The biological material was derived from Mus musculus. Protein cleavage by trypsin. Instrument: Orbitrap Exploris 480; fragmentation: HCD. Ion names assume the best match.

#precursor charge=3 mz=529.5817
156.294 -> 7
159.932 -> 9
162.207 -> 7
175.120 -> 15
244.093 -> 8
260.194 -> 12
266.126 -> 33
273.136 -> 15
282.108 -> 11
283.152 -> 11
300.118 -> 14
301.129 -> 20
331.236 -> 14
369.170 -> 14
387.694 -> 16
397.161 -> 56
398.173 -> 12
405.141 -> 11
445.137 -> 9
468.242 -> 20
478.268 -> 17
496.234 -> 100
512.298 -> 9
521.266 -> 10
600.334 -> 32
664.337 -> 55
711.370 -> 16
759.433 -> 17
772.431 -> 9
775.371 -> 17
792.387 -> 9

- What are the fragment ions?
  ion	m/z
y2 +LK	260.194
y3 +A	331.236
y4 +M(ox)	478.268
y6 +GE	664.337
y7 +Q	792.387
b3 +AGH	266.126
b4 +M	397.161
b5 +V	496.234
b8++ +PSD	398.173
y6-CH4SO	600.334
y7-NH3	775.371
y7-H2O++	387.694
a4	369.170
int DQ	244.093
int PSD-H2O	282.108
int PSD	300.118
int GEM(ox)A	405.141

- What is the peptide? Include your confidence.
  - AGHMVPSDQGEM(ox)ALK	99%

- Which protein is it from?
  Retinoid-inducible serine carboxypeptidase (Scpep1, Q920A5), residues 429 to 443.

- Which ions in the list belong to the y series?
  y2, y3, y4, y6 and y7.